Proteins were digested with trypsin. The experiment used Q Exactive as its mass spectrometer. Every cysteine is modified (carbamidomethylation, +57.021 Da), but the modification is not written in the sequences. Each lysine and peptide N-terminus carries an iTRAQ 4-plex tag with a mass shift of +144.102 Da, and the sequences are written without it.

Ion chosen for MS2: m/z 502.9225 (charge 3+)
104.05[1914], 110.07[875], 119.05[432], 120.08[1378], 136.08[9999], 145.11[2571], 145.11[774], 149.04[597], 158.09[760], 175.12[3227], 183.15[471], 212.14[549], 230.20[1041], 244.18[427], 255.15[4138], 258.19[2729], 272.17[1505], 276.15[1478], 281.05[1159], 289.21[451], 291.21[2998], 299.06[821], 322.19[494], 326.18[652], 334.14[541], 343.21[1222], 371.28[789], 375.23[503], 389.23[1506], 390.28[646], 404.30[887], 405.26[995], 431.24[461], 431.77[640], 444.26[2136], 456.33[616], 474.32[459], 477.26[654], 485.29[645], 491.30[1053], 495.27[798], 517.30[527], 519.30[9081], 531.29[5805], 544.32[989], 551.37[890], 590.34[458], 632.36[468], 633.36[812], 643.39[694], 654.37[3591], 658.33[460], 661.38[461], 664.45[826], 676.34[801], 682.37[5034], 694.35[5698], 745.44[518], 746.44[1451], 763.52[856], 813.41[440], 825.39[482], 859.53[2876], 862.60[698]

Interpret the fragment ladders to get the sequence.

The 3+ precursor at m/z 502.9225 corresponds to a neutral mass of 1505.746 Da.

y ions read from the C-terminal end; the starting point is water plus a proton (19.018):
y1 175.12: +156.10 = R
y2 272.17: +97.05 = P
y3 343.21: +71.04 = A
y4 444.26: +101.05 = T
y5 531.29: +87.03 = S
y6 694.35: +163.06 = Y
y7 825.39: +131.04 = M
End of the y ladder to MH+: 681.36 = a stretch that the mass alone does not identify

b series, N-terminal end first, starting from the mass of a proton (1.007):
b1 258.19: +257.18 = L/I with the terminal +144.10
b2 405.26: +147.07 = F
b3 519.30: +114.04 = N
b4 682.37: +163.07 = Y
b5 813.41: +131.04 = M

With a calculated mass of 1505.746 Da, LFNYMYSTAPR is the matched peptide. Note that the steps do not separate L from I.

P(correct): 99%
Assignments:
104.05  imm(M)
120.08  imm(F)
136.08  imm(Y)
145.11  cleaved tag
158.09  y1-NH3
175.12  y1
230.20  a1
255.15  y2-NH3
258.19  b1
272.17  y2
326.18  y3-NH3
343.21  y3
405.26  b2
444.26  y4
491.30  a3
519.30  b3
531.29  y5
654.37  a4
676.34  y6-H2O
682.37  b4
694.35  y6
813.41  b5
825.39  y7